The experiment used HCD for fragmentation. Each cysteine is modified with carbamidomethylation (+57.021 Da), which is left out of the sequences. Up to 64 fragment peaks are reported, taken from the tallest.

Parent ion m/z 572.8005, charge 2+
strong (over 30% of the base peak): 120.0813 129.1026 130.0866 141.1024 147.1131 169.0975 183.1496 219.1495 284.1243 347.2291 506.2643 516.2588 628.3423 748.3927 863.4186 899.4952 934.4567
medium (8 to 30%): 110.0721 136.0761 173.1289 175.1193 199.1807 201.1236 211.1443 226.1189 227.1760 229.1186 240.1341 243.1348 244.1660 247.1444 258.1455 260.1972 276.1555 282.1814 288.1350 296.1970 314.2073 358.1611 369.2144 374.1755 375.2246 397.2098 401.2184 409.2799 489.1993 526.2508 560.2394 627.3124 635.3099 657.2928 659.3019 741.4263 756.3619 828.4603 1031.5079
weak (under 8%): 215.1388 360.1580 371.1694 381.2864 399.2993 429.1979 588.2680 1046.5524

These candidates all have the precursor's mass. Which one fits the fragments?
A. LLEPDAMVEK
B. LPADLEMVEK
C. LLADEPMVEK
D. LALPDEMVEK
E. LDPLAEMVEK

Which one? B, LPADLEMVEK. A count of matched b and y ions gives 7 for A, 13 for B, 7 for C, 7 for D and 8 for E.

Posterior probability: 99%
Explained peaks: 147.1131 is y(1) | 276.1555 is y(2) | 375.2246 is y(3) | 506.2643 is y(4) | 635.3099 is y(5) | 748.3927 is y(6) | 863.4186 is y(7) | 934.4567 is y(8) | 1031.5079 is y(9) | 516.2588 is y(9)²⁺ | 211.1443 is b(2) | 282.1814 is b(3) | 397.2098 is b(4) | 129.1026 is y(1)-H2O | 130.0866 is y(1)-NH3 | 258.1455 is y(2)-H2O | 183.1496 is a(2) | 369.2144 is a(4) | 141.1024 is internal PA-CO | 169.0975 is internal PA | 201.1236 is internal DL-CO | 215.1388 is internal LE-CO | 229.1186 is internal DL | 243.1348 is internal LE | 284.1243 is internal PAD | 358.1611 is internal DLE | 360.1580 is internal EMV | 374.1755 is internal LEM | 429.1979 is internal ADLE | 489.1993 is internal DLEM | 526.2508 is internal PADLE | 657.2928 is internal PADLEM